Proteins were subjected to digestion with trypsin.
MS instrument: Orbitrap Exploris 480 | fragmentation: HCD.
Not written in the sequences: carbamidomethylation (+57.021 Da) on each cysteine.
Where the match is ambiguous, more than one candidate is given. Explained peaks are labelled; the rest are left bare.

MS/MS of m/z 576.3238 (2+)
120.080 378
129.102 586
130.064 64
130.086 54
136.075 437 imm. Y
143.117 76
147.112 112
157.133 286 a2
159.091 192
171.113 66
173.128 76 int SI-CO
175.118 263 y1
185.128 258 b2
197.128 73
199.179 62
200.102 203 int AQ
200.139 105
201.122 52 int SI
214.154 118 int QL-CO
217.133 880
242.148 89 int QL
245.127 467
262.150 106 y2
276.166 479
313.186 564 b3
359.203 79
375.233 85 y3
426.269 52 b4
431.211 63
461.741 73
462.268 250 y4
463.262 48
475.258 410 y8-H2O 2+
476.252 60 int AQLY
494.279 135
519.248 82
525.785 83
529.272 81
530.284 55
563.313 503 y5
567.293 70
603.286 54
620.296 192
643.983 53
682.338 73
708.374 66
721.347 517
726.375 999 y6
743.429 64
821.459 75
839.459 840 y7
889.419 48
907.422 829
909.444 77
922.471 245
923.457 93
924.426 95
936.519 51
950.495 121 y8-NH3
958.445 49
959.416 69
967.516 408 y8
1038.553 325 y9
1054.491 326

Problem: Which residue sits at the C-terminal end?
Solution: Arginine, R.

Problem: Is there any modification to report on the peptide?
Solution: Modifications to report: none.

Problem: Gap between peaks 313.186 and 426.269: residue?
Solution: The match is leucine or isoleucine (L/I): gap 113.083, residue mass 113.084.

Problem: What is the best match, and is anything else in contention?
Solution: {"IAQLYTSISR": "firm"}

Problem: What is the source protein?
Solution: CED-5 (ced-5, G5EEN3), residues 1333 to 1342.

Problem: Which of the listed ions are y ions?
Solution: y1, y2, y3, y4, y5, y6, y7, y8 and y9.